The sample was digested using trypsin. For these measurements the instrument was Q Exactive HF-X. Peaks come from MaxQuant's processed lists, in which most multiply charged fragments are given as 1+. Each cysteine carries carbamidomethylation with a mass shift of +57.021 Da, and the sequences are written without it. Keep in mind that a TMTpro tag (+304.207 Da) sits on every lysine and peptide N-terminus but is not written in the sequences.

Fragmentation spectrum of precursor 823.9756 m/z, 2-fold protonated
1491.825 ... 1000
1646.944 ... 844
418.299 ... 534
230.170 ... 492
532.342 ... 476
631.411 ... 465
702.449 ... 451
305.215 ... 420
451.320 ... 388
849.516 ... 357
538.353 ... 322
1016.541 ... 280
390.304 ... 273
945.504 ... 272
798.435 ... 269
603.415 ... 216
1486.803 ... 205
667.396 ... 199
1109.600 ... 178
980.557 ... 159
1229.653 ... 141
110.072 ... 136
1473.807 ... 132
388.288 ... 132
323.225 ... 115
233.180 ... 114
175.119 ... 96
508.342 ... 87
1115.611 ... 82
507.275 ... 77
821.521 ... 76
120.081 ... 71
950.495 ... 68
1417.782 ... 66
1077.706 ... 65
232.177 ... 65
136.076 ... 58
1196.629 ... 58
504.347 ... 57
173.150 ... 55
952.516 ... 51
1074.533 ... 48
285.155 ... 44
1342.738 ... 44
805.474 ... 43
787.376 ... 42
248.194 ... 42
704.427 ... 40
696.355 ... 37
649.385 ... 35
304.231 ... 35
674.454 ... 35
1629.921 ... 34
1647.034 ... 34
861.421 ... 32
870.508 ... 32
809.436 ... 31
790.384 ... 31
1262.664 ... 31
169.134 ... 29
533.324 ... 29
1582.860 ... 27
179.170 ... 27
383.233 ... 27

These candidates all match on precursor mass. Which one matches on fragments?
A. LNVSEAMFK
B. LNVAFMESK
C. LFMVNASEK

The answer is B. The b and y ion matches total 8 for A, 16 for B and 6 for C.

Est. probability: 99%
Annotation:
mz,ion
1646.944,precursor
418.299,b1
532.342,b2
631.411,b3
702.449,b4
305.215,whole tag
451.320,y1
849.516,b5
538.353,y2
1016.541,y6
390.304,a1
945.504,y5
798.435,y4
603.415,a3
667.396,y3
1109.600,b7
980.557,b6
1229.653,y8
1115.611,y7
821.521,a5
120.081,Imm-F
1196.629,b8
504.347,a2
285.155,NVA internal
649.385,y3-H2O
674.454,a4